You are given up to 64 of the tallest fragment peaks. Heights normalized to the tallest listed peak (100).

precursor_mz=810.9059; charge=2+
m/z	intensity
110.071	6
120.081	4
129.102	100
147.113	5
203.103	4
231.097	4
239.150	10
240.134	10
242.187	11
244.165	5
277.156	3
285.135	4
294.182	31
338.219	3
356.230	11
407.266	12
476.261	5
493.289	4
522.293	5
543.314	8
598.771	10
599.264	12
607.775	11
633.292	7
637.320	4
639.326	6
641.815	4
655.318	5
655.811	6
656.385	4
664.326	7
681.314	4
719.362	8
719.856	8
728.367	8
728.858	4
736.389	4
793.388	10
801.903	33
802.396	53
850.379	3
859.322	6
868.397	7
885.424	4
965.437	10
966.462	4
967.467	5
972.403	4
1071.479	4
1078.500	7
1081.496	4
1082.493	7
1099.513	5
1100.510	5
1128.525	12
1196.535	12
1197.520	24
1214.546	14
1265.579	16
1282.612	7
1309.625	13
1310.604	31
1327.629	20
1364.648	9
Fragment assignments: 294.182 y2, 407.266 y3, 522.293 y4, 637.320 y5, 736.389 y6, 1128.525 y9, 1265.579 y10, 633.292 y10(2+), 1364.648 y11, 356.230 b3, 493.289 b4, 885.424 b7, 1099.513 b9, 1214.546 b10, 607.775 b10(2+), 1327.629 b11, 728.367 b12(2+), 277.156 y2-NH3, 719.362 y6-NH3, 239.150 b2-H2O, 240.134 b2-NH3, 338.219 b3-H2O, 476.261 b4-NH3, 639.326 b5-NH3, 868.397 b7-NH3, 967.467 b8-NH3, 1082.493 b9-NH3, 1196.535 b10-H2O, 1197.520 b10-NH3, 598.771 b10-H2O(2+), 599.264 b10-NH3(2+), 1309.625 b11-H2O, 1310.604 b11-NH3, 655.318 b11-H2O(2+), 655.811 b11-NH3(2+), 719.856 b12-NH3(2+), 801.903 prec-H2O(2+), 802.396 prec-NH3(2+), 242.187 int. LK, 110.071 imm(H), 120.081 imm(F), 1100.510 b9 iso1
Ranking:
#1 QKVHYNDVDDLKF (prob. 99%)
Molecular formula: C73H109N19O23; Calculated mass: 1619.7944 Da; Precursor mass error: +1.8 ppm; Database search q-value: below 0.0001; From protein: DoxX family protein (Celly_2322, F0RGF1); Location: 352-364; Measured neutral mass: 1619.797 Da

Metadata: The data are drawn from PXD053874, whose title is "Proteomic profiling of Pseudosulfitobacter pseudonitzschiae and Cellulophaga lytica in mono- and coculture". Species listed for the study: Cellulophaga lytica and Pseudosulfitobacter pseudonitzschiae. Sample conditions: material: cells from agar colonies; medium: RMAR agar (1.2% agar). The peptides come from proteins digested with trypsin. Tandem mass spectra were obtained on Orbitrap Exploris 480 by means of HCD fragmentation.